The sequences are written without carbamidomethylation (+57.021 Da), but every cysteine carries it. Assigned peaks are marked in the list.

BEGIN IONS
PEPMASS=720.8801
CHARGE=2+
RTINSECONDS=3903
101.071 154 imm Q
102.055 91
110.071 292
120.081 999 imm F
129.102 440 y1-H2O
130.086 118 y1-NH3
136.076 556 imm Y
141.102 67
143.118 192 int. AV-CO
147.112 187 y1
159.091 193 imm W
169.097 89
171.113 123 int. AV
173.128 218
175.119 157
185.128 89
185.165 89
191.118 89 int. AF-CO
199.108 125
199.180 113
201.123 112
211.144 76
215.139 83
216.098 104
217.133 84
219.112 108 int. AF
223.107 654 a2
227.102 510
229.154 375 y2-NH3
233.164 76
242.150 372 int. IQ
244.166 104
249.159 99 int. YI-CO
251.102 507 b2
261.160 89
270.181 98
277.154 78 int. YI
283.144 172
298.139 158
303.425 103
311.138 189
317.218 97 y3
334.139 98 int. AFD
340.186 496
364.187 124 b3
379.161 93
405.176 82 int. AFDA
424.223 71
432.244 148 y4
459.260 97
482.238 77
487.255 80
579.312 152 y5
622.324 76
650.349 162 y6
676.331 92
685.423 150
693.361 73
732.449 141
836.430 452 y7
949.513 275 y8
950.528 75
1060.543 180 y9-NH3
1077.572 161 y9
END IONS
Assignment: SYIQLWAFDAVK - confident
PTMs: none
Elemental formula: C70H101N15O18
Share of listed intensity explained: 60%
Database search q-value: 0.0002
Order not shown by the fragments: S1-Y2, A10-V11

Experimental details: Protein digestion was performed with trypsin. Mass spectrometer: Q Exactive HF-X.